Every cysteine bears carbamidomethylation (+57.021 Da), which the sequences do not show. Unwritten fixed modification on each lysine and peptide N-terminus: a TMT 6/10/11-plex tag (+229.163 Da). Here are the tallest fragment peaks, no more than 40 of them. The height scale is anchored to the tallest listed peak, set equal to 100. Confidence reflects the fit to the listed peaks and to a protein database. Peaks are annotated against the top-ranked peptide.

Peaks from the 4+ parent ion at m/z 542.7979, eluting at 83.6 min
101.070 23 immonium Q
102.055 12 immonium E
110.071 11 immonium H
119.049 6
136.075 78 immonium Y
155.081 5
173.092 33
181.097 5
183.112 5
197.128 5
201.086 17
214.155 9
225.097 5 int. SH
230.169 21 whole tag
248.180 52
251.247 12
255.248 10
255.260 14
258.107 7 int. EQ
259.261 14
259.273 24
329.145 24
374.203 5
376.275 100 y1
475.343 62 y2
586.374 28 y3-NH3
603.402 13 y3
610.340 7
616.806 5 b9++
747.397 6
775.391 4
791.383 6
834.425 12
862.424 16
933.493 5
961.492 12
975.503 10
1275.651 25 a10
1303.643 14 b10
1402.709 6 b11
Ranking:
#1 AEQISHYSSAVYQVK, 90%
Chemical formula: C92[13C]8H156N22[15N]2O29 | Theoretical neutral mass: 2167.1679 Da | Mass error: -2.5 ppm | Share of listed intensity explained: 56% | Backbone bonds with an ion: 6 of 14 | Species: Mytilus galloprovincialis | Measured neutral mass: 2167.162 Da

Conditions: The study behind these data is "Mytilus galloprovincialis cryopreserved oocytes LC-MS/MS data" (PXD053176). The sample comes from Mytilus galloprovincialis. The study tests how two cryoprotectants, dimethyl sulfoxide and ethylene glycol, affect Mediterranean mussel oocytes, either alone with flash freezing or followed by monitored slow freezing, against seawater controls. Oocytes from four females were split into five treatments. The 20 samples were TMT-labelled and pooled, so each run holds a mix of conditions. The sample: material: oocytes; multiplexed conditions: seawater control, DMSO 1.5 M, ethylene glycol 1.5 M, each cryoprotectant with flash freezing or monitored slow freezing; fraction: 5. Proteins were proteolysed with trypsin. Measured on LTQ Orbitrap Elite.